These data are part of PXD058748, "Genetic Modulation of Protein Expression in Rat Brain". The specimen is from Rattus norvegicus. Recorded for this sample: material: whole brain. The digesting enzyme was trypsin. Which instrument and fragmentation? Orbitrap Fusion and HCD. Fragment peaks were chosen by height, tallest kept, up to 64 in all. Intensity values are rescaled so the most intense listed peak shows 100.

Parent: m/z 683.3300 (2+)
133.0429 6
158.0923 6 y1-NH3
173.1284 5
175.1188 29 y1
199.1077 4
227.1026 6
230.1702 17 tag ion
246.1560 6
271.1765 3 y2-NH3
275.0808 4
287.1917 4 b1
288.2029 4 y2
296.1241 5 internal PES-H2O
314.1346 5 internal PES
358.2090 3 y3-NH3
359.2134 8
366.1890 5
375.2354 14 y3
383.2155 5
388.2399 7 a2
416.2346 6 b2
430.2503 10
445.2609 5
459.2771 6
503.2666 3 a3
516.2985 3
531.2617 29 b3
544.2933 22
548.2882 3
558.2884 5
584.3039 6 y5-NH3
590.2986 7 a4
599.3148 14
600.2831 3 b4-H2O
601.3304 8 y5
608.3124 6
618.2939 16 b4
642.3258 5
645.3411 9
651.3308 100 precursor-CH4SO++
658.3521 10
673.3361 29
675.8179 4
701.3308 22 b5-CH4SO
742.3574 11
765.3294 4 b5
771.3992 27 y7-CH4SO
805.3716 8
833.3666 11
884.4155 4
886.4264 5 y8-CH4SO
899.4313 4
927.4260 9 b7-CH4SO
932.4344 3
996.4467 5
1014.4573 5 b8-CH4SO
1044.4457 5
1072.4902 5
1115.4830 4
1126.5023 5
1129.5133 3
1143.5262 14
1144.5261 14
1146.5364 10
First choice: [TMT6plex]-GEDSM[Oxidation]PESLR (very high)
Formula: C52[13C]4H93N14[15N]O22S; Monoisotopic mass: 1364.6445 Da; Mass error: +0.7 ppm; Share of listed intensity explained: 55%; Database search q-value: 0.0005; Protein: UDP-glucose 4-epimerase (Gale, P18645); Protein positions: 41-50; Organism: Rattus norvegicus; Observed mass: 1364.645 Da; Order taken from the database: P6-E7